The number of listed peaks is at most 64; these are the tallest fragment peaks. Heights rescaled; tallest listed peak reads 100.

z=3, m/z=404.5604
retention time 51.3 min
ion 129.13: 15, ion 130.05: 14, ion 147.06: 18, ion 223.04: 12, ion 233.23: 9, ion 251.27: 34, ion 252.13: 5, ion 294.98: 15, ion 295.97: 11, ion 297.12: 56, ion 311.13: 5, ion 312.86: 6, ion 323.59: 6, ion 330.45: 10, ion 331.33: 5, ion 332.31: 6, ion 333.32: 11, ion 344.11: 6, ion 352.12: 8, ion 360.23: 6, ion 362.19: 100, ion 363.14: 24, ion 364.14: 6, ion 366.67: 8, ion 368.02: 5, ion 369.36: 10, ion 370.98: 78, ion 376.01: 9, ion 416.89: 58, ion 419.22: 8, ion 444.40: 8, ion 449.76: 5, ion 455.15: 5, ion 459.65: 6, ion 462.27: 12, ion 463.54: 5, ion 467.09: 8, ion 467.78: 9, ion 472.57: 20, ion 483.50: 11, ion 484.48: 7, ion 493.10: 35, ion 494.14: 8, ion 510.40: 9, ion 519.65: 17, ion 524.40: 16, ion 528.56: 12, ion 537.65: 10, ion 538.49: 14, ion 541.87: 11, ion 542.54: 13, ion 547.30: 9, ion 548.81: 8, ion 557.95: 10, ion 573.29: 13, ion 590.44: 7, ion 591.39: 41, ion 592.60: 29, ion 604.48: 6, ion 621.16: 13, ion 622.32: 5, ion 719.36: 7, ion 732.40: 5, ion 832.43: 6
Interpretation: HLELKEESVK - very strong
Mods: none
Elemental formula: C53H90N14O18
Error: +3.0 ppm
Explained intensity: 46%
Bond coverage: 8 of 9
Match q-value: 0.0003
Protein: Atlastin-1 (ATL1, Q58D72)
Protein positions: 391-400
Taxon: Bos taurus
Residues whose order the peaks leave open: S8-V9
Fragment ions: y1-H2O = 129.13; y1 = 147.06; b2 = 251.27; b5²⁺ = 311.13; y3 = 333.32; a3 = 352.12; y6²⁺ = 360.23; b3-H2O = 362.19; b3-H2O 13C = 363.14; b6²⁺ = 376.01; y7²⁺ = 416.89; y4 = 462.27; b4 = 493.10; b4 13C = 494.14; b9-H2O²⁺ = 524.40; y9²⁺ = 537.65; y5 = 591.39; b5 = 621.16; b5 13C = 622.32; y6 = 719.36; b6-H2O = 732.40; y7 = 832.43

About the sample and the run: Organism of origin: Bos taurus. Recorded for this sample: material: brain cortex; health: healthy; treatment: aged (16-24 years). Digestion protease: trypsin. Measured on LTQ Orbitrap (CID). Low-resolution MS/MS; allow 0.5 m/z on fragment masses.